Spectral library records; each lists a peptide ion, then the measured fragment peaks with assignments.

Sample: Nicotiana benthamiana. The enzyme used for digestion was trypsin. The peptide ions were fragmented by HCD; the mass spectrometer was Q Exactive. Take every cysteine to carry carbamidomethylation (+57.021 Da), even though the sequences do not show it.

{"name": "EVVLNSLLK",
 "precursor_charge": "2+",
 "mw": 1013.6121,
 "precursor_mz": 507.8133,
 "m_z": [156.101, 157.134, 158.092, 159.091, 167.056, 171.112, 171.149, 173.129, 175.119, 183.113, 183.149, 185.128, 185.165, 197.128, 201.123, 202.082, 211.108, 213.159, 215.139, 228.134, 229.118, 243.133, 244.165, 255.146, 260.196, 272.172, 282.181, 288.203, 291.194, 297.156, 301.060, 310.178, 315.166, 327.206, 328.187, 346.175, 373.282, 385.255, 388.232, 402.985, 410.240, 411.226, 414.237, 418.993, 420.993, 428.251, 460.311, 484.327, 503.257, 527.322, 557.330, 564.292, 574.355, 581.377, 598.367, 641.374, 652.416, 687.440, 711.454, 726.378, 773.478, 786.508, 801.435, 914.522],
 "i": [6, 9, 5, 10, 13, 5, 5, 9, 23, 47, 6, 8, 29, 7, 100, 5, 17, 14, 13, 9, 32, 8, 7, 6, 23, 7, 10, 19, 6, 7, 7, 14, 22, 6, 6, 6, 7, 5, 5, 7, 8, 6, 8, 16, 49, 13, 23, 5, 11, 7, 7, 6, 66, 26, 11, 7, 7, 99, 6, 15, 9, 68, 6, 7],
 "ion": ["", "", "", "", "", "", "", "", "", "", "", "", "internal-VL-CO", "", "a2", "internal-NS", "b2-H2O", "internal-VL", "", "internal-LN", "b2", "", "", "", "y2", "", "", "", "", "internal-LNS-H2O", "", "b3-H2O", "internal-LNS", "", "b3", "", "y3", "", "", "", "", "", "internal-VLNS", "", "", "internal-LNSL", "y4", "", "", "", "y5-NH3", "", "y5", "", "", "", "", "y6", "", "", "", "y7", "", ""]}
Posterior probability: 99%